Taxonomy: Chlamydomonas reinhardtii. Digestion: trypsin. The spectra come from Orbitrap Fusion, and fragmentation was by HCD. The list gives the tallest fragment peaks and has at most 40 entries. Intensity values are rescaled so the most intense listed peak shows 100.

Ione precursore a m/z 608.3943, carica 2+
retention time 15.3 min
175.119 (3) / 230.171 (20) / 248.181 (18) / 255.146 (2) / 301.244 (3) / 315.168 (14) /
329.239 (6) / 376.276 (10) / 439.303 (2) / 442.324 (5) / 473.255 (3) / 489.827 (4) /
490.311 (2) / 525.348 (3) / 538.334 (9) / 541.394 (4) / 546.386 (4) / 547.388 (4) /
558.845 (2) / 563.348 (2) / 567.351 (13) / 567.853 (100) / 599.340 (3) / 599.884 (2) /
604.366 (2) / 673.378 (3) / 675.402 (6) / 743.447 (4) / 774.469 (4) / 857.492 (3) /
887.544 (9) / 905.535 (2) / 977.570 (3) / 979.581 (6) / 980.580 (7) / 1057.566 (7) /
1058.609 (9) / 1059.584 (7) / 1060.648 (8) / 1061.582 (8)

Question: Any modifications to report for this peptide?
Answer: Affirmative: a TMT 6/10/11-plex tag on the N-terminus and a TMT 6/10/11-plex tag on K7.

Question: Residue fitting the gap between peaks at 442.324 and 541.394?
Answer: A residue mass of 99.068, that of valine (V), matches the observed gap of 99.070.

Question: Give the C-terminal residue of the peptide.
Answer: The residue is lysine (K).

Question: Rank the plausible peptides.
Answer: {"(+229.16)-VLVANNK(+229.16)": 0.99}

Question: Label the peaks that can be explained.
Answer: 230.171 (whole tag); 301.244 (a1); 329.239 (b1); 376.276 (y1); 442.324 (b2); 541.394 (b3); 599.884 (precursor-NH3(2+)); 604.366 (y3); 675.402 (y4); 774.469 (y5); 887.544 (y6)